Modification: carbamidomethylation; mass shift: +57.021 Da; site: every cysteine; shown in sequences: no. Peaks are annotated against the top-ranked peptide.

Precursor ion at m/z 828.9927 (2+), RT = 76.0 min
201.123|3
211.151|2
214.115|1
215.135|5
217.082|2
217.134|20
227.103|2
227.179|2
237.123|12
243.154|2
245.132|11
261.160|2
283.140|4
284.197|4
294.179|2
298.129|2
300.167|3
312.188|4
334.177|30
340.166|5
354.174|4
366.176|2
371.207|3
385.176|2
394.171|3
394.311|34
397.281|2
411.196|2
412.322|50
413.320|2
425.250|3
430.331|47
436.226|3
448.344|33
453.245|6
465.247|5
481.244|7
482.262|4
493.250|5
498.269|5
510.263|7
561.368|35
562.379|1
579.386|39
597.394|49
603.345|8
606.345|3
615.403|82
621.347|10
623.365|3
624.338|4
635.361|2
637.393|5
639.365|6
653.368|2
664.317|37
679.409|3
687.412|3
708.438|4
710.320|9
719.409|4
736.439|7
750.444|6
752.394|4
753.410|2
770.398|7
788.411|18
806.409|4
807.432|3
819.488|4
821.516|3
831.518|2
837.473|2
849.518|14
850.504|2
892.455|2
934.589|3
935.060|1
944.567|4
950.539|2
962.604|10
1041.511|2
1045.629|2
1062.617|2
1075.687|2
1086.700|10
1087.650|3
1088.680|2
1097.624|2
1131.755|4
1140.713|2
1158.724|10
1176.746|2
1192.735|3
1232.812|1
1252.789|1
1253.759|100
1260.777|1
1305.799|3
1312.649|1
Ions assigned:
237.12: y_2 +FA
334.18: y_3 +P
481.24: y_4 +F
227.18: b_2 +LL
397.28: b_4 +LG
679.41: b_7 +PGQ
750.44: b_8 +A
849.52: b_9 +V
962.60: b_10 +L
1075.69: b_11 +L
1176.75: b_12 +T
831.52: b_9-H2O
1158.72: b_12-H2O
1305.80: b_13-H2O
Peptide matches:
1. LLLGPGQAVLLTFPFA | high, 90%
Calculated mass: 1655.9651 Da
Precursor mass error: +3.5 ppm
Bonds covered: 10 of 15
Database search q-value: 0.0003
Source protein: Glycosyl hydrolase family 13 catalytic domain-containing protein (LOC110500797, A0A8C7RM89)
Location: 496-511
Neutral mass: 1655.971 Da
Order not shown by the fragments: L3-G4, P5-Q7, F15-A16

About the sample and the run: Species: Oncorhynchus mykiss. Conditions of this sample: material: posterior intestinal mucosa; treatment: Yersinia ruckeri biotype 2 (A7959-11) bath exposure; time: 3 days post exposure; extract: FASP tryptic digest. Proteolysis: trypsin. Measurements were performed with TripleTOF 5600 as the instrument.